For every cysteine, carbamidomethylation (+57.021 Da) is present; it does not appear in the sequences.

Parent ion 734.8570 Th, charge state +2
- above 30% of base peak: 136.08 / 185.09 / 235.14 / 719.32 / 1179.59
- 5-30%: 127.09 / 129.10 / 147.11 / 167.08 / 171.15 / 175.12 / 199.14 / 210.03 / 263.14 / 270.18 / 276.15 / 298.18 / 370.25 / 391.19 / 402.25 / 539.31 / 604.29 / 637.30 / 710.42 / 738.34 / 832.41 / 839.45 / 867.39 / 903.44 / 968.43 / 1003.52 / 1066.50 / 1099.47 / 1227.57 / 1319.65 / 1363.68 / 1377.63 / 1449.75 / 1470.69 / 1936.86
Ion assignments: {"y1": 147.11, "y6": 637.30, "y7": 738.34, "y8": 867.39, "y9": 968.43, "y10": 1099.47, "b2": 199.14, "b3": 370.25, "b11^2+": 604.29, "y1-H2O": 129.10, "a2": 171.15}
Peptide candidates:
1. VVK[+43.0058]MTETGGNFDK, probability 85%
Mods: carbamylation on K3
Calculated mass: 1467.7028 Da
Error: -2.3 ppm
Intensity explained: 26%
Backbone bonds with an ion: 8 of 12
Protein's organism: Enterobacter cloacae
Residues whose order the peaks leave open: G8-F11

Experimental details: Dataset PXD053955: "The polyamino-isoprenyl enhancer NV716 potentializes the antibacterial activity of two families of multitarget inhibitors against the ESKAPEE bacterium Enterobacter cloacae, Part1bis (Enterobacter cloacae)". organism=Enterobacter cloacae. Conditions of this sample: strain: ATCC 23355; material: cell lysate; extract: streptavidin enrichment of click-labelled proteins. Digestion protease: trypsin. Spectra from Q Exactive Plus. These are deconvoluted peaks, so an ion of higher charge, the precursor included, can appear at its 1+ m/z.